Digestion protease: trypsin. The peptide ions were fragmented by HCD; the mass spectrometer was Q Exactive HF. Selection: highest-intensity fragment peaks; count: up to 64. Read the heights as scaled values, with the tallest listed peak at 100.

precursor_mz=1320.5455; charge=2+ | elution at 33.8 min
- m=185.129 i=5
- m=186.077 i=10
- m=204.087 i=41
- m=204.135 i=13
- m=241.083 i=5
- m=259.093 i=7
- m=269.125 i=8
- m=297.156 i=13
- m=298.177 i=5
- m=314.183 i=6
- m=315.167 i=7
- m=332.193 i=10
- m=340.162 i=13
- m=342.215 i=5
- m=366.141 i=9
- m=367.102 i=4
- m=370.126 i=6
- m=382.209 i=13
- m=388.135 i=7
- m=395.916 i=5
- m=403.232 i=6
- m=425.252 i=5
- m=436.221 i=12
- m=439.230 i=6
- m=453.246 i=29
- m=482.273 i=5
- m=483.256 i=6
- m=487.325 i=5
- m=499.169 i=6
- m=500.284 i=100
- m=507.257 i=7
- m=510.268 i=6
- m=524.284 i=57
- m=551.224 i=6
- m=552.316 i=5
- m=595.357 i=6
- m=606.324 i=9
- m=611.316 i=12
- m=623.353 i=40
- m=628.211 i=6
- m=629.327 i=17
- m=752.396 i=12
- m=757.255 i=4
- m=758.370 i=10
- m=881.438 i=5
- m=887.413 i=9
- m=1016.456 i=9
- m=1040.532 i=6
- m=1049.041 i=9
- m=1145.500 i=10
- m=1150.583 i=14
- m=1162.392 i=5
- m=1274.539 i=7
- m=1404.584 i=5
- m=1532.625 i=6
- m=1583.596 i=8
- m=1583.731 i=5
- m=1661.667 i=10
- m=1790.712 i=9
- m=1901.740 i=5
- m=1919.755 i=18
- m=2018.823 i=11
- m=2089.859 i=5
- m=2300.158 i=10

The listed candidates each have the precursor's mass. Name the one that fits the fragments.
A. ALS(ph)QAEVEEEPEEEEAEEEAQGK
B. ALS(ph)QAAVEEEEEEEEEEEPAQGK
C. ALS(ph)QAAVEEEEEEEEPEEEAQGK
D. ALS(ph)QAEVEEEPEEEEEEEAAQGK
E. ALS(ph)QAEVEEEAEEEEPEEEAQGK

B, that is, ALS(ph)QAAVEEEEEEEEEEEPAQGK.

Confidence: very high, 99%
Peak labels: 185.129 (b2), 204.135 (y2), 241.083 (EE-H2O internal), 259.093 (EE internal), 297.156 (PAQ internal), 314.183 (y3-H2O), 315.167 (y3-NH3), 332.193 (y3), 367.102 (S(ph)QA internal), 370.126 (EEE-H2O internal), 382.209 (b4-H3PO4), 388.135 (EEE internal), 403.232 (y4), 453.246 (b5-H3PO4), 483.256 (y5-NH3), 500.284 (y5), 524.284 (b6-H3PO4), 551.224 (b5), 611.316 (y6-H2O), 623.353 (b7-H3PO4), 629.327 (y6), 752.396 (b8-H3PO4), 758.370 (y7), 881.438 (b9-H3PO4), 887.413 (y8), 1016.456 (y9), 1145.500 (y10), 1274.539 (y11), 1532.625 (y13), 1661.667 (y14), 1790.712 (y15), 1901.740 (y16-H2O), 1919.755 (y16), 2018.823 (y17), 2089.859 (y18)